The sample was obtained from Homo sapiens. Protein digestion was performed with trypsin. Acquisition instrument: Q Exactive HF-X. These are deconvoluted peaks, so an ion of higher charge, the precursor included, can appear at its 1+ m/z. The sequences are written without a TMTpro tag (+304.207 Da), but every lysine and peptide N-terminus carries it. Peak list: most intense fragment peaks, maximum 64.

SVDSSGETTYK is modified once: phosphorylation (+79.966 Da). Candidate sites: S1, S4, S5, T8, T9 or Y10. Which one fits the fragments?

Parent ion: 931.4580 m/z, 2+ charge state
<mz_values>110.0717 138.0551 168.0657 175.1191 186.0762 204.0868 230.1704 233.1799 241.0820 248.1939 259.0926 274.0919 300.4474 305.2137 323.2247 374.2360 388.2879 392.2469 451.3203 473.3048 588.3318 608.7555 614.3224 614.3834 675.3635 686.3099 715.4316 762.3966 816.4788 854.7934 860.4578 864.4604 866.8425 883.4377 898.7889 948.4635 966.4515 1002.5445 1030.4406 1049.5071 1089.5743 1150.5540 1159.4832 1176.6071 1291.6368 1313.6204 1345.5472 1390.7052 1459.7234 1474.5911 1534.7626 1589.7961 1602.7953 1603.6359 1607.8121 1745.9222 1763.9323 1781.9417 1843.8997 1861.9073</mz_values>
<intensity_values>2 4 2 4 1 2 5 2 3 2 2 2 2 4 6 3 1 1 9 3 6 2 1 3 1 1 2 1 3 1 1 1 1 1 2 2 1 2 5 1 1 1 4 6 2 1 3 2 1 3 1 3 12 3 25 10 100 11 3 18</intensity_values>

ion(s): y8+ at 1176.6071, y9+ at 1291.6368 and y10+ at 1390.7052 | fits: S1 | does not fit: S4. On the basis of y8+ at 1176.6071, y9+ at 1291.6368 and y10+ at 1390.7052, the site that fits is S1, not S5. Ion(s) y4+ at 816.4788, y6+ at 1002.5445 and y8+ at 1176.6071: match for S1, no match for T8. S1 is the modified position, so the peptide reads S(+79.97)VDSSGETTYK.

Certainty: 99%
What each peak is: y1+ at 451.3203; y2+ at 614.3834; y3+ at 715.4316; y4+ at 816.4788; y6+ at 1002.5445; y7+ at 1089.5743; y8+ at 1176.6071; y9+ at 1291.6368; y10+ at 1390.7052; b3+ at 686.3099; b2-H3PO4+ at 473.3048; b3-H3PO4+ at 588.3318; b4-H3PO4+ at 675.3635; b5-H3PO4+ at 762.3966; b7-H3PO4+ at 948.4635; b8-H3PO4+ at 1049.5071; b9-H3PO4+ at 1150.5540; b10-H3PO4+ at 1313.6204; precursor+ at 1861.9073; tag ion at 305.2137